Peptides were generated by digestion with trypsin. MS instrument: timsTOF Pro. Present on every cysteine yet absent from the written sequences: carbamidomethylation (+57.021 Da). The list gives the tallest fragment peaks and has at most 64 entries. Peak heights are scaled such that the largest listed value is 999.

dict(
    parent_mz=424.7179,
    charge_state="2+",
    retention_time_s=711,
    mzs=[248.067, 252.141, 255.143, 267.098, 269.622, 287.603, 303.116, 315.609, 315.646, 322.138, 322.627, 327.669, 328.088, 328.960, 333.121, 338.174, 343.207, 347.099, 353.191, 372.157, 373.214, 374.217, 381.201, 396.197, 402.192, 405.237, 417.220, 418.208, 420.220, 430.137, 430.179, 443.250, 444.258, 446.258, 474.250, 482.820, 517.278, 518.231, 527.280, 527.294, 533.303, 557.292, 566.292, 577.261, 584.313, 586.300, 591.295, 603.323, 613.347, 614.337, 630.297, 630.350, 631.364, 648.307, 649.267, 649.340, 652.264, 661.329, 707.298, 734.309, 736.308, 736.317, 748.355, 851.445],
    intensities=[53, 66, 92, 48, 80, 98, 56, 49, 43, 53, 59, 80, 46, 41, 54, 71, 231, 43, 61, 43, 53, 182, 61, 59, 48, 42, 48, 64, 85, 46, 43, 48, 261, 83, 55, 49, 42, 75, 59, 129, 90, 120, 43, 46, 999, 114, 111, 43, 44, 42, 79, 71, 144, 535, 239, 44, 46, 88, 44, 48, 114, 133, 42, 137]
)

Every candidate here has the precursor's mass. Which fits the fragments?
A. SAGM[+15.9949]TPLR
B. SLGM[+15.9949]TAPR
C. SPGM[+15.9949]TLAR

SLGM[+15.9949]TAPR, option B. The counts of b and y ions that match are 1 for A, 6 for B and 1 for C.

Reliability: 0.99
Annotated peaks: 343.207 (y3), 444.258 (y4), 591.295 (y5), 648.307 (y6), 381.201 (y7^2), 577.261 (b6), 255.143 (y2-NH3), 527.294 (y5-CH4SO), 584.313 (y6-CH4SO), 630.297 (y6-H2O)